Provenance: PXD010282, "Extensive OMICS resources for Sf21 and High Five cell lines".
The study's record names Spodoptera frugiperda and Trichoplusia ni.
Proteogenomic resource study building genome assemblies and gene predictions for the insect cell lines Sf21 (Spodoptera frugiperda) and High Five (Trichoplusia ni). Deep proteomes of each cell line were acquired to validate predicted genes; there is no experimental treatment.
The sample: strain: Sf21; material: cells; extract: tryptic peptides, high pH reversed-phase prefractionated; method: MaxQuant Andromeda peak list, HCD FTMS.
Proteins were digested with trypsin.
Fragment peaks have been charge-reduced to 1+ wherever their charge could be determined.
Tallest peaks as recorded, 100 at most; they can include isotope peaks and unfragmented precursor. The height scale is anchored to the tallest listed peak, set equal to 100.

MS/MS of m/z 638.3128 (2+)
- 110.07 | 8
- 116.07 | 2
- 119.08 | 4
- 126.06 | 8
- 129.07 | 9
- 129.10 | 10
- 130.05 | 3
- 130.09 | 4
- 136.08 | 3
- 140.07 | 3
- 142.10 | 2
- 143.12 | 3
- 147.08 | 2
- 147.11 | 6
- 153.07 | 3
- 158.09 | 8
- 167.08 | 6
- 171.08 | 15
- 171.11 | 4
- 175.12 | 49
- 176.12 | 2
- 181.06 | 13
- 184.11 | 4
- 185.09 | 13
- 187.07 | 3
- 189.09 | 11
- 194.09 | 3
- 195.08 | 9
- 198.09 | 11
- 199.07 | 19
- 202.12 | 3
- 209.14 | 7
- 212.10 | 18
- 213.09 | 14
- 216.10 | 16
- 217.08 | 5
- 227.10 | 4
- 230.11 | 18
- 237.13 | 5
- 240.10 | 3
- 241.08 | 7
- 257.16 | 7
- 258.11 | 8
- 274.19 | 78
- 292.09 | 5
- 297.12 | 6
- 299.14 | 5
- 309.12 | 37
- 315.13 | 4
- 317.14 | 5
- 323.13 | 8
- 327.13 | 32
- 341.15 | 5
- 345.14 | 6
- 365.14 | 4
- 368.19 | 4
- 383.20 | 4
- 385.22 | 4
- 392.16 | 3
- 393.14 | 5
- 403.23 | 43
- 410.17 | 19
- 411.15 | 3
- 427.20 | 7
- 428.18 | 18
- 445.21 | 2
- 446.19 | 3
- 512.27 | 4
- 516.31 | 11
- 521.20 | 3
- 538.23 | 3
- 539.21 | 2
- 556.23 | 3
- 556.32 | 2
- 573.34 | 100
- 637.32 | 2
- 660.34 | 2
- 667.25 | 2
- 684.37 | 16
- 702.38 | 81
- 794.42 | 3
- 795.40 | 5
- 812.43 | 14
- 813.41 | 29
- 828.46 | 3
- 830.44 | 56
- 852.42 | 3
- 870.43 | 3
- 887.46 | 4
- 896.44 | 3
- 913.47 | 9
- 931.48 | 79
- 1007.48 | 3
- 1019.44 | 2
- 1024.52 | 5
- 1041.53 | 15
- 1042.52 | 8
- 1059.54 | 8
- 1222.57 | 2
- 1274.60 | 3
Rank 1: ESQTQEGIEVR (confidence 0.99)
Monoisotopic mass: 1274.6103 Da | Precursor mass error: +0.6 ppm | Intensity explained: 70% | Bonds covered: 9 of 10 | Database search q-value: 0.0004
Annotation: int. GI-28 at 143.12 | y1-17 at 158.09 | int. GI at 171.11 | y1 at 175.12 | y1 iso1 at 176.12 | int. EG at 187.07 | a2 at 189.09 | int. SQ-18 at 198.09 | b2-18 at 199.07 | int. QT-28 at 202.12 | int. QT-18 at 212.10 | int. SQ at 216.10 | b2 at 217.08 | int. QT at 230.11 | int. QE-18 at 240.10 | y2-17 at 257.16 | int. QE at 258.11 | y2 at 274.19 | int. QEG-18 at 297.12 | int. QEG at 315.13 | a3 at 317.14 | b3-18 at 327.13 | b3 at 345.14 | y3-18 at 385.22 | y3 at 403.23 | b4-18 at 428.18 | int. SQTQ at 445.21 | b4 at 446.19 | y4 at 516.31 | y5 at 573.34 | y6-18 at 684.37 | y6 at 702.38 | y7-18 at 812.43 | y7-17 at 813.41 | y7 at 830.44 | y8-18 at 913.47 | y8 at 931.48 | y9-18 at 1041.53 | y9-17 at 1042.52 | y9 at 1059.54